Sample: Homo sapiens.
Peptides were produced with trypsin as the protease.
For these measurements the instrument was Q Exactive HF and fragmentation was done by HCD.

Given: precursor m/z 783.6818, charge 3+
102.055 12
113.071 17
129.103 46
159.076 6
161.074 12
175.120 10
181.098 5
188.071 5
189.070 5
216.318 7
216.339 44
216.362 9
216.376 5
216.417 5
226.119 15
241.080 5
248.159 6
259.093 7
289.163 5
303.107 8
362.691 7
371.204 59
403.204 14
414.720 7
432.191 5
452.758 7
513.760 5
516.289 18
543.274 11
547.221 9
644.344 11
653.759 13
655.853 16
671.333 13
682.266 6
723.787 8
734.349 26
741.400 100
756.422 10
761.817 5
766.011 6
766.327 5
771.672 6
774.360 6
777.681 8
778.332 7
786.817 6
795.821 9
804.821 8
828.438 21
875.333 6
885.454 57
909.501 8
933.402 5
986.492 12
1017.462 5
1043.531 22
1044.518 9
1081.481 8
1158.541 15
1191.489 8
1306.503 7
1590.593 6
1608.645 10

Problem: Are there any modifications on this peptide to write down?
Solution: The answer is no.

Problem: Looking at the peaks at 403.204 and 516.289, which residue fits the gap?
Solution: The spacing of 113.085 matches leucine or isoleucine (L/I), whose residue mass is 113.084.

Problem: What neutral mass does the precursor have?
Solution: The calculation (m/z − 1.00728) × 3 returns 2348.024 Da.

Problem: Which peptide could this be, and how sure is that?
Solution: GMKDDKEEEEDGTGSPQLNNR
Confidence in the match: 99%
Other candidates: -

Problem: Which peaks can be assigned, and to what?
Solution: 102.055 [imm. E] | 159.076 [internal GT] | 161.074 [a2] | 175.120 [y1] | 189.070 [b2] | 226.119 [internal PQ] | 241.080 [internal EE-18] | 259.093 [internal EE] | 289.163 [y2] | 362.691 [y6-17^2+] | 371.204 [y6^2+] | 403.204 [y3] | 414.720 [y7^2+] | 432.191 [b4] | 513.760 [y10-17^2+] | 516.289 [y4] | 547.221 [b5] | 644.344 [y5] | 653.759 [b11^2+] | 682.266 [b12^2+] | 723.787 [b13-18^2+] | 741.400 [y6] | 777.681 [parent-18^3+] | 795.821 [b15-18^2+] | 804.821 [b15^2+] | 828.438 [y7] | 885.454 [y8] | 933.402 [b8] | 986.492 [y9] | 1043.531 [y10] | 1158.541 [y11] | 1191.489 [b10] | 1306.503 [b11] | 1590.593 [b15-18] | 1608.645 [b15]